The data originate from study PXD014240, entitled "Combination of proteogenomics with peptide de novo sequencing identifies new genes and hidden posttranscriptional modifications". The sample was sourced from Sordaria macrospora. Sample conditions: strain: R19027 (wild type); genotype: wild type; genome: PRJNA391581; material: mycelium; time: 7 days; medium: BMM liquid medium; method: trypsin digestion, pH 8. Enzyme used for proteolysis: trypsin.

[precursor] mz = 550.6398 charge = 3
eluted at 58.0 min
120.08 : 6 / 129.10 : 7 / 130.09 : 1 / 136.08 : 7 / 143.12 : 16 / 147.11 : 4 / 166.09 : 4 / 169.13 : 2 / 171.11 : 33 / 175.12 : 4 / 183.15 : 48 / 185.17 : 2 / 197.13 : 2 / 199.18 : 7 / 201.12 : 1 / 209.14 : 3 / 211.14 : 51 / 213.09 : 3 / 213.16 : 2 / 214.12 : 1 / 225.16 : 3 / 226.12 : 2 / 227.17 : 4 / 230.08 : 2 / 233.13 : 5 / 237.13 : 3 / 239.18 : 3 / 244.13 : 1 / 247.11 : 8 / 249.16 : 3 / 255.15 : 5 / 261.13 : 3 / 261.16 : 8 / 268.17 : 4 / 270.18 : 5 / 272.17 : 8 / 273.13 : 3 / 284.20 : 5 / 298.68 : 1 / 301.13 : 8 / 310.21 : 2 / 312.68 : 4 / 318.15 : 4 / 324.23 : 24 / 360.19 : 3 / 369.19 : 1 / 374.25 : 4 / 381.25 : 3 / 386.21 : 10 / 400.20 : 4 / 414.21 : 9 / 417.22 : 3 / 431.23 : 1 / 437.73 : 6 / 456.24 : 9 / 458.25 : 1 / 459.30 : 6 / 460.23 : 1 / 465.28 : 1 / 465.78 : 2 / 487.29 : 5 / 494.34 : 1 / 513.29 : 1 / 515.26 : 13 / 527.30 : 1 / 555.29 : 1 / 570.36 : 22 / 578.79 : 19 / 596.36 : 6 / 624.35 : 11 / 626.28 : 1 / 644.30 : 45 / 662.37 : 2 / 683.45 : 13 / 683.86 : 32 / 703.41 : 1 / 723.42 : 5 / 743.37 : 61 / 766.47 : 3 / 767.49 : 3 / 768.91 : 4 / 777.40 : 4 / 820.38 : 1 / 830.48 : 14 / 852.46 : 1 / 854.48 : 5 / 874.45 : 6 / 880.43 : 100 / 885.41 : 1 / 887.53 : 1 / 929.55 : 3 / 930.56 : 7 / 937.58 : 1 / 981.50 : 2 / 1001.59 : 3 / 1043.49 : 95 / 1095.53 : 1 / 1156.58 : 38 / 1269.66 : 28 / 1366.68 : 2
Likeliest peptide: LGLPIIYHVEENPR (secure, 99%)
Calculated monoisotopic mass: 1648.8937 Da; Error: +2.3 ppm; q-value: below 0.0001; Measured neutral mass: 1648.898 Da; Order not fixed by the main ion series: none
Ion assignments:
y7	880.43
y8	1043.49
y6	743.37
internal LP	211.14
internal LP-CO	183.15
y5	644.30
y9	1156.58
b2	171.11
y11++	683.86
y10	1269.66
internal LPI	324.23
y9++	578.79
a2	143.12
y4	515.26
internal PIIYH	624.35
y3	386.21
internal IYH	414.21
y11+++	456.24
internal YH	301.13
y2	272.17
internal II-CO	199.18
Imm-Y	136.08
b3	284.20
internal PIIY	487.29
y2-NH3	255.15
internal PIIYHV	723.42
internal II	227.17
internal GLP	268.17
y13++	768.91
y1	175.12
internal YHV	400.20
internal HV	237.13
b4	381.25
internal YH-CO	273.13
internal HV-CO	209.14
internal IYHV	513.29
y3-NH3	369.19
b5	494.34
internal IIYH	527.30
Probable co-eluting peptide: VAVM(ox)LPVINK, charge 2, m/z 550.33; its peaks: y1 147.11, y2 261.16, b3 270.18, b4 417.22, y5 570.36, y6 683.45, y7 830.48, y8 929.55